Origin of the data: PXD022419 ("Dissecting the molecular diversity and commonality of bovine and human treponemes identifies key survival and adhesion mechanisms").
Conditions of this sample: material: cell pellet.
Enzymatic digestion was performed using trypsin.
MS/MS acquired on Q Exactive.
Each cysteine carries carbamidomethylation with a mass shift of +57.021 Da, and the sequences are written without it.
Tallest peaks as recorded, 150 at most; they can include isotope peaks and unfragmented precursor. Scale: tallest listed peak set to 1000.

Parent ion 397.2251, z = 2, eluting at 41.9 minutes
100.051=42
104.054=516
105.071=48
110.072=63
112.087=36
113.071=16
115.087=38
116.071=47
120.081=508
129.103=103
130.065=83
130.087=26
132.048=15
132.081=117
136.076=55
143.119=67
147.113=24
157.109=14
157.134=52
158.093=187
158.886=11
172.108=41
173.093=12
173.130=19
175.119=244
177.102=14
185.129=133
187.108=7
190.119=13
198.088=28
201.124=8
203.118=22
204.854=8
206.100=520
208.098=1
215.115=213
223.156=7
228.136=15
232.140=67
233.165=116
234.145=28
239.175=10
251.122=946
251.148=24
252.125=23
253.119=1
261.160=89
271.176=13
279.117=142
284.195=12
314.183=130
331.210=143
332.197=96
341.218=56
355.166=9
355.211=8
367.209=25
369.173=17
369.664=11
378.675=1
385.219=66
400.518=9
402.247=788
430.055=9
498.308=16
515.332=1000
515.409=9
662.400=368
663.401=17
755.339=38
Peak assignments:
y1 +R	175.12
y2 +G	232.14
y3 +V	331.21
y4 +A	402.25
y5 +I	515.33
y6 +F	662.40
b2 +MF	279.12
y1-H2O	157.11
y1-NH3	158.09
y2-NH3	215.12
y3-NH3	314.18
y4-NH3	385.22
y5-NH3	498.31
a2	251.12
internal IA-CO	157.13
internal IA	185.13
internal AVG	228.14
internal FI-CO	233.17
internal FI	261.16
internal IAV	284.20
internal FIA	332.20
internal IAVG	341.22
Imm-M	104.05
Imm-R-NH3	112.09
Imm-F	120.08
a2 iso1	252.13
y6 iso1	663.40
Possible identities:
  MFIAVGR [0.99]
Molecular formula: C36H60N10O8S; Precursor mass error: +5.1 ppm; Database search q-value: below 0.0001; Neutral mass: 792.436 Da; Stretches of unproven order: none